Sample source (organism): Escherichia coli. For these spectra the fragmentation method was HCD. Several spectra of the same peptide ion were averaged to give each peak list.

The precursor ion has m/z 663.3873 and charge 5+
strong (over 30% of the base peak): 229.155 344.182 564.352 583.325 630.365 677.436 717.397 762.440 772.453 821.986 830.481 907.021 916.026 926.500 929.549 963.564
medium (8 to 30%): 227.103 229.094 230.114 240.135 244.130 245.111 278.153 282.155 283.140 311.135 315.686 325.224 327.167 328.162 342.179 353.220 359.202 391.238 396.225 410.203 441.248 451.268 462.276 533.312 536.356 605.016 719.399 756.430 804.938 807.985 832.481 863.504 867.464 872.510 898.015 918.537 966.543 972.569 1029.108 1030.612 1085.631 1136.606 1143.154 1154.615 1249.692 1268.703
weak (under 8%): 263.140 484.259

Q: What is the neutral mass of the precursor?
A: The m/z less the proton mass (1.00728), all multiplied by 5, is 3311.900 Da.

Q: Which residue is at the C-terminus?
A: Lysine, symbol K.

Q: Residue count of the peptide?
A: 32 residues long.

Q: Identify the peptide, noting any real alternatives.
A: TVLHLIPSGILRENVTSIIGNGVVLSPAALMK
Certainty: secure

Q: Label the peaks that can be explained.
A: int GNG 229.094 | int PAA 240.135 | y2 278.153 | y6++ 315.686 | int SPAA 327.167 | int GNGV 328.162 | int IGNG 342.179 | int PAAL 353.220 | y7++ 359.202 | y3 391.238 | b4 451.268 | y4 462.276 | int PAALM 484.259 | y5 533.312 | a5 536.356 | b5 564.352 | y6 630.365 | b6 677.436 | y7 717.397 | b22+++ 762.440 | b14++ 772.453 | b15++ 821.986 | y8 830.481 | b16-H2O++ 863.504 | b16++ 872.510 | b17-H2O++ 907.021 | b17++ 916.026 | b9 918.537 | y9 929.549 | b18-H2O++ 963.564 | b18++ 972.569 | b19++ 1029.108 | y11 1085.631 | b22++ 1143.154

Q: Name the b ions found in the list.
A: b4, b5, b6, b9, b14, b15, b16, b17, b18, b19 and b22.

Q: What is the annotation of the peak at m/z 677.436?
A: Peak at m/z 677.436, assigned b6: the first 6 residues (TVLHLI), charge 1+.

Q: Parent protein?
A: Adenylosuccinate synthetase (purA, P0A7D4), residues 51 to 82.

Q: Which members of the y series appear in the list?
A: y2, y3, y4, y5, y6, y7, y8, y9 and y11.